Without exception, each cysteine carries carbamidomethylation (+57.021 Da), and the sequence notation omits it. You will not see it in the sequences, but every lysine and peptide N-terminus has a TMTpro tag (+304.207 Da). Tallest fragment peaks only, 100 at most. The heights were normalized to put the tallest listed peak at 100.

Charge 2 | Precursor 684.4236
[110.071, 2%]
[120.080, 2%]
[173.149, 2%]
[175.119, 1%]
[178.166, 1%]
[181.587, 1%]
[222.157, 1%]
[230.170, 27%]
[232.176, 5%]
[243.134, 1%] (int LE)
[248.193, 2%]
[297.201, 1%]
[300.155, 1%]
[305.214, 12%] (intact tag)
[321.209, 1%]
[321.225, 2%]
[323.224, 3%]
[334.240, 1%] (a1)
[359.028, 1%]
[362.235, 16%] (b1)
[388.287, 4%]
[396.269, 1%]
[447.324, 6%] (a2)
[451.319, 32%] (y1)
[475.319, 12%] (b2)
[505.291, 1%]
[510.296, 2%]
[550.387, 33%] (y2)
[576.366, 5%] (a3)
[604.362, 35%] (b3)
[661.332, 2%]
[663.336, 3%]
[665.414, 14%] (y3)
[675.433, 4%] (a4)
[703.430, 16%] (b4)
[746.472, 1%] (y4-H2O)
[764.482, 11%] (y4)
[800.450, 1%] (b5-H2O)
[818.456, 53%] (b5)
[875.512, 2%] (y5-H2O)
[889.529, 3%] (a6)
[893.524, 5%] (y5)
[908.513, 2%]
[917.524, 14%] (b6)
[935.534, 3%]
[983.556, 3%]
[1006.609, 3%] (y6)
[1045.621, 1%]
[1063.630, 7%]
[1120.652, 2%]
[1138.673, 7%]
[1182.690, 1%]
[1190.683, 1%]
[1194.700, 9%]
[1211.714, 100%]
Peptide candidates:
1. GLEVDVK (confidence 99%)
Mods: only the fixed ones; Elemental formula: C49[13C]14H108N10[15N]4O18; Calculated monoisotopic mass: 1366.8317 Da; Matched intensity: 58%; Bond coverage: 6 of 6; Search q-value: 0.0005; Protein's organism: Mus musculus; Order not shown by the fragments: none

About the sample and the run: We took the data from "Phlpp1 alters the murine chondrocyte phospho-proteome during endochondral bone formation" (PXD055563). The material is from Mus musculus. Recorded for this sample: material: chondrocytes; extract: total protein (unenriched); fraction: 02. Peptides were generated by digestion with trypsin. MS instrument: Orbitrap Fusion Lumos.